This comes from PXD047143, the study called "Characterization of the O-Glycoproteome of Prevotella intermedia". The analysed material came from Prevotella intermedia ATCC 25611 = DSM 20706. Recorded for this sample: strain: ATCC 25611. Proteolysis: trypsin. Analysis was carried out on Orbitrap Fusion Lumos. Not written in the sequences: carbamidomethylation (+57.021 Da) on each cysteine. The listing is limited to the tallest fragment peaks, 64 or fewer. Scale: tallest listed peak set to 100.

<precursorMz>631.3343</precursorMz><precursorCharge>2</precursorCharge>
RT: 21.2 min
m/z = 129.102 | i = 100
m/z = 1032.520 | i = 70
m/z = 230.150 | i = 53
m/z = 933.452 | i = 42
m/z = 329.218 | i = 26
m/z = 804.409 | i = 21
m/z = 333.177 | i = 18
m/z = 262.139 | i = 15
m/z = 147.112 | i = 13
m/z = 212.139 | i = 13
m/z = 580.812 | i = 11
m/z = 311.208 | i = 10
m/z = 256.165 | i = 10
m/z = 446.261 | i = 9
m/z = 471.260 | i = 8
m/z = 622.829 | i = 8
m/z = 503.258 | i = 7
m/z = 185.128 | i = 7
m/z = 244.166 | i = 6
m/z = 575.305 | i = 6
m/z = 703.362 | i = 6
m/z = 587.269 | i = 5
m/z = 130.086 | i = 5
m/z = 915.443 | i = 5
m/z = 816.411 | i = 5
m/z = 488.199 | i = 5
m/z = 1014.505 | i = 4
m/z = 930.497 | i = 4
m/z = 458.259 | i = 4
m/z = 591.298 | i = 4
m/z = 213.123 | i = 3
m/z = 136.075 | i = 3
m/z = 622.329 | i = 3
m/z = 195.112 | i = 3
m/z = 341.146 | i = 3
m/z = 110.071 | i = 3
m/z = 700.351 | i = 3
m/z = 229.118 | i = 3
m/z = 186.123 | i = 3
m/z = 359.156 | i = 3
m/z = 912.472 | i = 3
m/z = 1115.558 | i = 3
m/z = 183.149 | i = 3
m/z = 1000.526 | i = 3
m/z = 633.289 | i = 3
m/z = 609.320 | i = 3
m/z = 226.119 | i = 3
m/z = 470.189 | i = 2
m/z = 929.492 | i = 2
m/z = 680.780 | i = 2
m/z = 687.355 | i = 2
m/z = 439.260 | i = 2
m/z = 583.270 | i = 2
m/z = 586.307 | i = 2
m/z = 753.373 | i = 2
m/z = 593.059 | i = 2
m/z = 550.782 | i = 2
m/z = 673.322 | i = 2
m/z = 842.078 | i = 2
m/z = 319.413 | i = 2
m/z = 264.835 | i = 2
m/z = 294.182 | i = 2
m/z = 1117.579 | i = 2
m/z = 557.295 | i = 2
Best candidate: TKVETQEIADK
ID confidence: near certain, 99%
PTMs: none | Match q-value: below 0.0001 | Residues whose order the peaks leave open: none
Fragment matches: y1-H2O+ at 129.102 | y9+ at 1032.520 | b2+ at 230.150 | y8+ at 933.452 | b3+ at 329.218 | y7+ at 804.409 | y3+ at 333.177 | y2+ at 262.139 | y1+ at 147.112 | b2-H2O+ at 212.139 | y10++ at 580.812 | b3-H2O+ at 311.208 | y4+ at 446.261 | internal-IA at 185.128 | y5+ at 575.305 | y6+ at 703.362 | y1-NH3+ at 130.086 | y8-H2O+ at 915.443 | b7+ at 816.411 | internal-ETQE at 488.199 | y9-H2O+ at 1014.505 | b4+ at 458.259 | b2-NH3+ at 213.123 | prec-H2O++ at 622.329 | internal-ETQ-H2O at 341.146 | internal-VE at 229.118 | internal-ETQ at 359.156 | b8-NH3+ at 912.472 | b10+ at 1115.558 | b9+ at 1000.526 | b8+ at 929.492 | y5-H2O+ at 557.295